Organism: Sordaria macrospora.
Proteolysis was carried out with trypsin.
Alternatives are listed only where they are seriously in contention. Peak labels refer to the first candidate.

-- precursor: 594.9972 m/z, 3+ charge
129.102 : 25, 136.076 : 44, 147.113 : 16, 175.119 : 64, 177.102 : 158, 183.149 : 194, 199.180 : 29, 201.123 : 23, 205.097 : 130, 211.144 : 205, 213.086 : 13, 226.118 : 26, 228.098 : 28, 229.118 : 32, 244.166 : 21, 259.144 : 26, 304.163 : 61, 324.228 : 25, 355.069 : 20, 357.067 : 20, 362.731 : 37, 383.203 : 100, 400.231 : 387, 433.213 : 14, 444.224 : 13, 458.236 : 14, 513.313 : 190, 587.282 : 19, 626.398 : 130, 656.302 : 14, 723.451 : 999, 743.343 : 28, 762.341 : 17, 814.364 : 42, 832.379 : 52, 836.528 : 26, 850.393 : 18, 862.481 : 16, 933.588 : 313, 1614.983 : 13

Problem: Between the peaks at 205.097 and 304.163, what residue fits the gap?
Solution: Between the peaks lies a gap of 99.066, matching valine (V), for which the residue mass is 99.068.

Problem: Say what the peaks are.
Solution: 175.12 (y1) | 177.10 (a2) | 183.15 (PL-CO internal) | 201.12 (VE-CO internal) | 205.10 (b2) | 211.14 (PL internal) | 226.12 (PQ internal) | 229.12 (VE internal) | 304.16 (b3) | 324.23 (LPL internal) | 383.20 (y3-NH3) | 400.23 (y3) | 513.31 (y4) | 587.28 (b6-H2O) | 626.40 (y5) | 723.45 (y6) | 832.38 (b9-H2O) | 836.53 (y7) | 850.39 (b9) | 933.59 (y8)

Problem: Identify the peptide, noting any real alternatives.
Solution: GFVETASSAPLPLIPQR
How sure: 99%
Lower-ranked matches: -